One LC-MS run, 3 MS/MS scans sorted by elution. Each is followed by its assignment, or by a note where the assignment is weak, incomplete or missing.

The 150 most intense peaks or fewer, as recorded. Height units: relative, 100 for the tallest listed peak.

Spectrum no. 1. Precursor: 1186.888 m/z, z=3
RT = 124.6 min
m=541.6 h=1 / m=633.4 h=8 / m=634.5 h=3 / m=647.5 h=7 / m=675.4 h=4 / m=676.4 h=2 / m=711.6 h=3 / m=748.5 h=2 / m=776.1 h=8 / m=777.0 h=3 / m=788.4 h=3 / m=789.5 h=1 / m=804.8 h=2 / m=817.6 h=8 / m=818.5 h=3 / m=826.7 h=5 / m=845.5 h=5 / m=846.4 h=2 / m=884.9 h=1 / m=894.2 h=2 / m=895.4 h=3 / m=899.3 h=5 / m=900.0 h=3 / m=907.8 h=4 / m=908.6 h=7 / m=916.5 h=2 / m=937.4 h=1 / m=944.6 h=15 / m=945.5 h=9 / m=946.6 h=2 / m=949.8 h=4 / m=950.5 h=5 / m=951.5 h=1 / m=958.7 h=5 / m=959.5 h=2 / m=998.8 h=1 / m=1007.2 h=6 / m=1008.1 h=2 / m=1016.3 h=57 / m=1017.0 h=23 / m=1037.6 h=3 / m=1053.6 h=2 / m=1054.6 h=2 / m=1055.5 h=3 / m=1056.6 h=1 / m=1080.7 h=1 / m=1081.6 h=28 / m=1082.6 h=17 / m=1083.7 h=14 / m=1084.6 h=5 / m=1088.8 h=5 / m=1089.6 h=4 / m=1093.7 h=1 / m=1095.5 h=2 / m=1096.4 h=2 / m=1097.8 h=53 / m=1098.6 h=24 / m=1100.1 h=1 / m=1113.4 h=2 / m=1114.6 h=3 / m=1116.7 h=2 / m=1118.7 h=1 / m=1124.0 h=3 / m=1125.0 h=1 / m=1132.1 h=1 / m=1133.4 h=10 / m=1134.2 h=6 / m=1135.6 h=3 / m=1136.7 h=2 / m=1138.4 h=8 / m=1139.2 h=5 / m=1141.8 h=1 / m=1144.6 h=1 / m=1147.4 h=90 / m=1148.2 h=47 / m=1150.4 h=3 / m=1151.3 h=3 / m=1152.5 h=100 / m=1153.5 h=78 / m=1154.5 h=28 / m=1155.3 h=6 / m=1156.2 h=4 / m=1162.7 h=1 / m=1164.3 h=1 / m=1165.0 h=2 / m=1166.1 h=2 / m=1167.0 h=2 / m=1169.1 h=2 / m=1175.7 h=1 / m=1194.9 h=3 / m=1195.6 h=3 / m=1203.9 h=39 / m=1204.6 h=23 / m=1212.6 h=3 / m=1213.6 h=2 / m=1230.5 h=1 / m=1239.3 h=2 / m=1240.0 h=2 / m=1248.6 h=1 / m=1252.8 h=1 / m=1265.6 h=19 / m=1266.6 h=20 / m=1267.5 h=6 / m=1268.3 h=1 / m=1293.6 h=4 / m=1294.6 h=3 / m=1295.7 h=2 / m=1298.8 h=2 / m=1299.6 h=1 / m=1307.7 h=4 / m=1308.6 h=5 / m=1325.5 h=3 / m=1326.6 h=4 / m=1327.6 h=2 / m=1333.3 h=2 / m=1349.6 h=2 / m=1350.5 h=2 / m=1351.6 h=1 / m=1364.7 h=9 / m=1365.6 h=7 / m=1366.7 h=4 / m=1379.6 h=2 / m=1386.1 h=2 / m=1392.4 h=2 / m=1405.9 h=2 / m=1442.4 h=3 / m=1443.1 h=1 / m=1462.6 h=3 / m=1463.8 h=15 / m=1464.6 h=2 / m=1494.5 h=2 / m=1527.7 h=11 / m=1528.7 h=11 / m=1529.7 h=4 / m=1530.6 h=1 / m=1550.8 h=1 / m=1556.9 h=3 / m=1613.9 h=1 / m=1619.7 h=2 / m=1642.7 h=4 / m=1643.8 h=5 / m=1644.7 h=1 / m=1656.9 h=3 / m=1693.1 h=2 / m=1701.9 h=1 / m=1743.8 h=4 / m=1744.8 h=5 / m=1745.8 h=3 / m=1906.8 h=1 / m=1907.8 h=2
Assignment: (tmt)-GMQELGVHPDQETYTDYVIPC(cam)FDSVNSAR isolated at M+1
Confidence: favoured
Other possibilities: (tmt)-GMQELGVHPDQ(deam)ETYTDYVIPC(cam)FDSVNSAR (outside chance)
The extra dalton could be deamidation or an isotope peak.
Source protein: Leucine-rich PPR motif-containing protein, mitochondrial (LRPPRC, P42704)
Peaks accounted for under the best match: y10 (1152.5), b18^2+ (1147.4), y10 M+1 (1153.5), b16^2+ (1016.3), b17^2+ (1097.8), b19^2+ (1203.9), b8 (1081.6), y11 (1265.6), b8 M+1 (1082.6), b7 (944.6), y13 (1527.7), y13 M+1 (1528.7), y19^2+ (1133.4), b7 M+1 (945.5), y12 (1364.7), y6 (633.4), y12 M+1 (1365.6), b15^2+ (958.7), b6 (845.5), y15 M+1 (1744.8), y14 M+1 (1643.8), y14 (1642.7), b10 (1293.6), y15 (1743.8), y22^2+ (1307.7), b4 (675.4), b5 (788.4), y9 (1055.5), y25^2+ (1442.4), y6 M+1 (634.5), y10-17 (1135.6), b27^2+ (1656.9), b10 M+1 (1294.6), y8 (895.4), y7 (748.5), y10-17 M+1 (1136.7), b6 M+1 (846.4), b4 M+1 (676.4), b5 M+1 (789.5), y9 M+1 (1056.6)

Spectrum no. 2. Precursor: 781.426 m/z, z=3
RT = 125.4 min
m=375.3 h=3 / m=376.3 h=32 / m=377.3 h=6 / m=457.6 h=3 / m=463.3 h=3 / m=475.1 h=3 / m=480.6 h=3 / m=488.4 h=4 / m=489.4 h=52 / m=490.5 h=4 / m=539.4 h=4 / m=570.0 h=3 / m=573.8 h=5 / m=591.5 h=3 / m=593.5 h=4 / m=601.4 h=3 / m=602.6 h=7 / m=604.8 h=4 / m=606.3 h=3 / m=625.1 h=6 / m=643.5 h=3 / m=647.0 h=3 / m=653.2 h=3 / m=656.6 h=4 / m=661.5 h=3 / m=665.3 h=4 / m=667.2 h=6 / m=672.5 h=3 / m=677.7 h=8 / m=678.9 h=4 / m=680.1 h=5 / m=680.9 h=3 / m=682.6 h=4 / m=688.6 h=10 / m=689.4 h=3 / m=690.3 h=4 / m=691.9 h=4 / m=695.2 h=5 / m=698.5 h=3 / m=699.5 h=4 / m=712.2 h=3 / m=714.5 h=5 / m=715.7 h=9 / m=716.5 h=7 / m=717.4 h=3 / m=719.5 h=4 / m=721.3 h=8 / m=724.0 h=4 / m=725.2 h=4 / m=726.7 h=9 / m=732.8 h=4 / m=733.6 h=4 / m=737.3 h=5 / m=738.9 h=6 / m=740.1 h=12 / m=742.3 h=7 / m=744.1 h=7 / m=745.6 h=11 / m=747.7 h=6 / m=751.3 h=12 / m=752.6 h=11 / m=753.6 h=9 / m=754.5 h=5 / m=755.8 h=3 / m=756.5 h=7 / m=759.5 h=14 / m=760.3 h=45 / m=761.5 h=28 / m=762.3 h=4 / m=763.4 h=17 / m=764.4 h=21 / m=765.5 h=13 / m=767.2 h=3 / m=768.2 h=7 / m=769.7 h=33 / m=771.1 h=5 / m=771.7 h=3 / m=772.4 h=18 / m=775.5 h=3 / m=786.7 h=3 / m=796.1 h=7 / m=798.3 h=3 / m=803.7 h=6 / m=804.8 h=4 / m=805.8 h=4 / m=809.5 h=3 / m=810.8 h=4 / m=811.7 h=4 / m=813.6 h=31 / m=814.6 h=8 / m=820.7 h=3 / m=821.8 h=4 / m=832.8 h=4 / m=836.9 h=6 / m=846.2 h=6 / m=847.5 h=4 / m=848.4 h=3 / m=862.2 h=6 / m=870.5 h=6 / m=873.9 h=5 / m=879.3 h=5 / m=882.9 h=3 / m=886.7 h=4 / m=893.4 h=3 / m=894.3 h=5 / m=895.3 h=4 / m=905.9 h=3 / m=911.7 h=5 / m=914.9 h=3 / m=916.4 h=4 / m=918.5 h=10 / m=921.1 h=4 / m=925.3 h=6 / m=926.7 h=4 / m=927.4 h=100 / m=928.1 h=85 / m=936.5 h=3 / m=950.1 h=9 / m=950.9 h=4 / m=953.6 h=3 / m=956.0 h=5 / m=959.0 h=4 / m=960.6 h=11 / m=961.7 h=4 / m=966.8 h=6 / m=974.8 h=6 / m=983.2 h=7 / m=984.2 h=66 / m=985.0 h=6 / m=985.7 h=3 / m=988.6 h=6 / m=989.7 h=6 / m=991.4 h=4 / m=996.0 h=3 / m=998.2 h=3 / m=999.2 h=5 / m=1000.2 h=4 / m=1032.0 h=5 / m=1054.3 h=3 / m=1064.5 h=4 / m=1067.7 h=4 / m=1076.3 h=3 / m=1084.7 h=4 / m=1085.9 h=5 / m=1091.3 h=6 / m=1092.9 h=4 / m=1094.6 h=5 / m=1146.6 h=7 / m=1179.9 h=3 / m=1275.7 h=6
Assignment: (tmt)-EQNIVFN(deam)AETYSNLIK(tmt)
Confidence: probable
Elemental formula: C100[13C]8H170N22[15N]2O33 | Source protein: Leucine-rich PPR motif-containing protein, mitochondrial (LRPPRC, P42704) | Stretches of unproven order: E1-N3, N7-A8, Y11-N13
Peaks accounted for: b14^2+ (927.4), b15^2+ (984.2), y2 (489.4), y1 (376.3), b5 (813.6), b6 (960.6), b14-18^2+ (918.5), b10^2+ (688.6), b5 M+1 (814.6), y3 (602.6), b8 (1146.6), y1 M+1 (377.3), b9 (1275.7), b4 (714.5), y7 (1067.7), b6 M+1 (961.7), y2 M+1 (490.5), b3 (601.4)

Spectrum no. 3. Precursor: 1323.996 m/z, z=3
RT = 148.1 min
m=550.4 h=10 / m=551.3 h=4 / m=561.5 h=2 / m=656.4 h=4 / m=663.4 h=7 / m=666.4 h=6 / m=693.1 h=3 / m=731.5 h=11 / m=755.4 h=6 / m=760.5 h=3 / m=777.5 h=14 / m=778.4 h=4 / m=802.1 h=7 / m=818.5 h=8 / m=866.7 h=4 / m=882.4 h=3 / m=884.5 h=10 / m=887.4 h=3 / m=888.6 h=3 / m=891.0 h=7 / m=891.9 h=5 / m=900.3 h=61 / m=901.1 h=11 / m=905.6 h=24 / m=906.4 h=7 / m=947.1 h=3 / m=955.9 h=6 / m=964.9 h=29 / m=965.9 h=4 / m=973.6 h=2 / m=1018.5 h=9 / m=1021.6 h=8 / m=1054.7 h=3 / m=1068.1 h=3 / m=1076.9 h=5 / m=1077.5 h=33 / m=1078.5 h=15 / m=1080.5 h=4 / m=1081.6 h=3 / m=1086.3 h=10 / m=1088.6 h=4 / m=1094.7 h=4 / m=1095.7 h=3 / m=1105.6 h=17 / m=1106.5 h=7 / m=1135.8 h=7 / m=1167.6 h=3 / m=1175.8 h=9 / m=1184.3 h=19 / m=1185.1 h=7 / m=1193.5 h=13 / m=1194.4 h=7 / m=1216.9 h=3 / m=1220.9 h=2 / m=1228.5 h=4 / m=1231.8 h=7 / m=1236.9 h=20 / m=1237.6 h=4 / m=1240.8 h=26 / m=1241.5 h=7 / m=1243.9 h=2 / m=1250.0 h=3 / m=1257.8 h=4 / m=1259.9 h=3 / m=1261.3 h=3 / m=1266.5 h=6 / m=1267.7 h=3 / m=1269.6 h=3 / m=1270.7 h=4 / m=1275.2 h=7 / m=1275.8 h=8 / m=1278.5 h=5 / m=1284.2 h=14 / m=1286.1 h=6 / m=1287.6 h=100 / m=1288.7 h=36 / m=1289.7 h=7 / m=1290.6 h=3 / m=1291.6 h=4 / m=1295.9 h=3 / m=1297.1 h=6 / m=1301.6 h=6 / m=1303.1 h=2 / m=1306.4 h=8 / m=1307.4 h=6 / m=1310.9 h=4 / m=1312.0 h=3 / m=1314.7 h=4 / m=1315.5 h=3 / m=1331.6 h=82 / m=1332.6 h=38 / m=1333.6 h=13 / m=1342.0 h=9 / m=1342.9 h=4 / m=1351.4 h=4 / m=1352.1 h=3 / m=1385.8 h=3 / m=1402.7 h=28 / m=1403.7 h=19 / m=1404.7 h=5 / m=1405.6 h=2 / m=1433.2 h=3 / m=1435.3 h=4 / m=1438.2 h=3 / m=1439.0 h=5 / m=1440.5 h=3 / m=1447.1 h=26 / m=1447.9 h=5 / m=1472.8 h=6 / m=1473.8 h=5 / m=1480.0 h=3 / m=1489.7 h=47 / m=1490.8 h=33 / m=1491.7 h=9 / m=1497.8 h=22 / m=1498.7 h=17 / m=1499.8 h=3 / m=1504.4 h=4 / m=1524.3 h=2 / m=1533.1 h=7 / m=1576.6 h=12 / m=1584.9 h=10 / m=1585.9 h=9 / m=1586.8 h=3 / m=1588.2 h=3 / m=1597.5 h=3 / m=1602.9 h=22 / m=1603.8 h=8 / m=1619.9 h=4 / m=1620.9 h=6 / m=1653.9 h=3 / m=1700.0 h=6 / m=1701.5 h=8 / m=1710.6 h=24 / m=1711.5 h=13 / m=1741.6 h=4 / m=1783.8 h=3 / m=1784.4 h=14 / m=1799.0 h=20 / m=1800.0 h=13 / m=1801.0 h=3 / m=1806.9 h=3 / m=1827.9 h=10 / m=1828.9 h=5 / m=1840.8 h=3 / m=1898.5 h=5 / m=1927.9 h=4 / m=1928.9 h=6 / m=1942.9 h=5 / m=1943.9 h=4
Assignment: (tmt)-QMLESSGDPLPLSDQDVEPVLSAPESLQNLFNNR isolated at M+1
Confidence: probable
Elemental formula: C168[13C]4H275N44[15N]O60S | Source protein: Protein virilizer homolog (VIRMA, Q69YN4) | Stretches of unproven order: Q1-E4, S6-D8, P9-L10, P11-L12, D14-Q15, P19-V20, P24-E25, L27-Q28, F31-R34
Peaks accounted for: b10 (1287.6), y11 (1331.6), y16^2+ (900.3), y13 (1489.7), y11 M+1 (1332.6), b10 M+1 (1288.7), b8 (1077.5), y13 M+1 (1490.8), y17^2+ (964.9), y12 (1402.7), b21^2+ (1240.8), y26^2+ (1447.1), y7 or b6 (905.6), b30^2+ (1710.6), y14 (1602.9), b12 (1497.8), y16 (1799.0), y22^2+ (1236.9), b20^2+ or y21-18^2+ (1184.3), y12 M+1 (1403.7), b12 M+1 (1498.7), y9 (1105.6), b8 M+1 (1078.5), b22^2+ or y23-18^2+ (1284.2), y6 (777.5), y21^2+ (1193.5), y29^2+ (1576.6), b4 (731.5), y4 (550.4), b15 (1827.9), b18^2+ (1086.3), y24^2+ (1342.0), y8 (1018.5), y14 M+1 (1603.8), b30-18^2+ (1701.5), b17^2+ (1021.6), b5 (818.5), y9 M+1 (1106.5), y5 (663.4), y13-17 (1472.8), b16 (1942.9), y13-17 M+1 (1473.8), b15 M+1 (1828.9), y6 M+1 (778.4), y4 M+1 (551.3), y9-17 (1088.6), b16 M+1 (1943.9), y30^2+ (1619.9)

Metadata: Source species: Homo sapiens. Peptides were generated by digestion with trypsin. MS2 spectra: CID, acquired on Orbitrap Fusion Lumos. Fragments were measured at unit resolution, so match them within 0.5 m/z.